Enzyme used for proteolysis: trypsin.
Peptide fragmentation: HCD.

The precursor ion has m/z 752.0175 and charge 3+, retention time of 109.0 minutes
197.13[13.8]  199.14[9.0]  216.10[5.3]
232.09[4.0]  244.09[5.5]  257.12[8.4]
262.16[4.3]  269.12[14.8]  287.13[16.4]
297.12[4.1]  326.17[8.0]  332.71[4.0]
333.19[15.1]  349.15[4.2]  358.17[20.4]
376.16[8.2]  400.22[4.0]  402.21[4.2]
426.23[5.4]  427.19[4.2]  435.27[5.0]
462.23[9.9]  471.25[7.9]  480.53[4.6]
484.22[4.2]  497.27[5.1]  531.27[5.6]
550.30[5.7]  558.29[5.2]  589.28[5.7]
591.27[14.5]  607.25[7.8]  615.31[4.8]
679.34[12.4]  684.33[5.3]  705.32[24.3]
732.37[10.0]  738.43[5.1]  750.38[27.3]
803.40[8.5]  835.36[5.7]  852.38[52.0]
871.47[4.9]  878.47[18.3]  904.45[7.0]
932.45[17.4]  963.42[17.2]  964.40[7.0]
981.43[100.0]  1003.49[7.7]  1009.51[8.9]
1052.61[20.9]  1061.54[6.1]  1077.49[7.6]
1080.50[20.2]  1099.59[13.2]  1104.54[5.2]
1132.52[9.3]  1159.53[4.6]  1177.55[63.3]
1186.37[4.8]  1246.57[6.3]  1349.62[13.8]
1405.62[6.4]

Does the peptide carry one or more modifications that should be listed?
No reportable modification.

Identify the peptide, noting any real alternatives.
{"ASQALSGSFGGNPVEFNEESAR": 0.99}

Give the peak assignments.
333.19 -> y3, 462.23 -> y4, 591.27 -> y5, 705.32 -> y6, 852.38 -> y7, 981.43 -> y8, 1080.50 -> y9, 1177.55 -> y10, 589.28 -> y10^2, 1405.62 -> y13, 287.13 -> b3, 358.17 -> b4, 471.25 -> b5, 558.29 -> b6, 615.31 -> b7, 1077.49 -> b12, 835.36 -> y7-NH3, 963.42 -> y8-H2O, 964.40 -> y8-NH3, 1159.53 -> y10-H2O, 269.12 -> b3-H2O, 684.33 -> b8-H2O, 197.13 -> int. PV, 216.10 -> int. SQ, 232.09 -> int. SGS, 244.09 -> int. NE, 326.17 -> int. PVE, 349.15 -> int. GSFG, 376.16 -> int. FGGN, 400.22 -> int. SQAL